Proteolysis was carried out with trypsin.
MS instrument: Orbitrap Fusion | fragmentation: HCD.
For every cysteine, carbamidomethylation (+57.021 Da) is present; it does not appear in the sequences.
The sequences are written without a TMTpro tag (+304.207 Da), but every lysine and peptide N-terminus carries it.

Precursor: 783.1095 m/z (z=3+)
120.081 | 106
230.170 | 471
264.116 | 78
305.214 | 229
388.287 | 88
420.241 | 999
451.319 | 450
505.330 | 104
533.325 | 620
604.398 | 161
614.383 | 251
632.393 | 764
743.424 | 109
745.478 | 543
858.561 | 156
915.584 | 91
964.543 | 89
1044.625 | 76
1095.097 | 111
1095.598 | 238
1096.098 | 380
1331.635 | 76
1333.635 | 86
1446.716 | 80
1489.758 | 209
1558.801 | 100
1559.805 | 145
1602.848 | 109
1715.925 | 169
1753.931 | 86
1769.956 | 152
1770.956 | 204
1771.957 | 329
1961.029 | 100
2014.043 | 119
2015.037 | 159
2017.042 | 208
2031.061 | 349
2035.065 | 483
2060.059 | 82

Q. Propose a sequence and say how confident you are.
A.
1. DLVLLGEQFREEYK	99%

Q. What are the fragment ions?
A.
ion	m/z
imm. F	120.081
cleaved tag	305.214
b(1)+	420.241
y(1)+	451.319
a(2)+	505.330
b(2)+	533.325
a(3)+	604.398
y(2)+	614.383
b(3)+	632.393
y(3)+	743.424
b(4)+	745.478
b(5)+	858.561
b(6)+	915.584
y(13)++	964.543
b(7)+	1044.625
y(9)+	1489.758
y(10)+	1602.848
y(11)+	1715.925

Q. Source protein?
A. Guanylate cyclase soluble subunit beta-1 (Gucy1b1, P20595), residues 351 to 364.

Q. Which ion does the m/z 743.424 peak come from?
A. Ion y(3)+ is the peak at m/z 743.424: the last 3 residues (EYK), charge 1+.

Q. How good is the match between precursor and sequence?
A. Expected m/z 783.1100; deviation -0.6 ppm.